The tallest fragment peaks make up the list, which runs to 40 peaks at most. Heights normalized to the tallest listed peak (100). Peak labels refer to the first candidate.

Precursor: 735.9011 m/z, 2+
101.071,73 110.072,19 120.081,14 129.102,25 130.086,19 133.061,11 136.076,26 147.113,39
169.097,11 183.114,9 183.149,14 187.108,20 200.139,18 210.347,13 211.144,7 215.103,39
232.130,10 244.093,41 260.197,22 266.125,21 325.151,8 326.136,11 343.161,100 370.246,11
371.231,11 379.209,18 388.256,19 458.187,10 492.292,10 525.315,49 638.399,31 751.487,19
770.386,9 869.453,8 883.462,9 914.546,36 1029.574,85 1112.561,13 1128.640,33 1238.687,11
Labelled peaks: 101.071 is Imm-Q | 110.072 is Imm-H | 129.102 is y1-H2O | 130.086 is y1-NH3 | 136.076 is Imm-Y | 147.113 is y1 | 187.108 is a2 | 215.103 is b2 | 244.093 is internal DQ | 260.197 is y2 | 266.125 is internal HQ | 325.151 is b3-H2O | 326.136 is b3-NH3 | 343.161 is b3 | 370.246 is y3-H2O | 371.231 is y3-NH3 | 379.209 is internal LHQ | 388.256 is y3 | 458.187 is internal DQVD | 492.292 is internal LLHQ | 525.315 is y4 | 638.399 is y5 | 751.487 is y6 | 914.546 is y7 | 1029.574 is y8 | 1128.640 is y9 | 1238.687 is y10-H2O
Possible peptides:
1) VDQVDYLLHQLK: 99%
Modifications: none | Molecular formula: C67H107N17O20 | Calculated mass: 1469.7878 Da | Precursor mass error: -0.1 ppm | Matched intensity: 84%

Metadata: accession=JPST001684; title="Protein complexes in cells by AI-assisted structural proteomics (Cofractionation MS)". Sample organism: Bacillus subtilis subsp. subtilis str. 168. Protease for the digest: trypsin. The mass spectrometer used for acquisition was Q Exactive.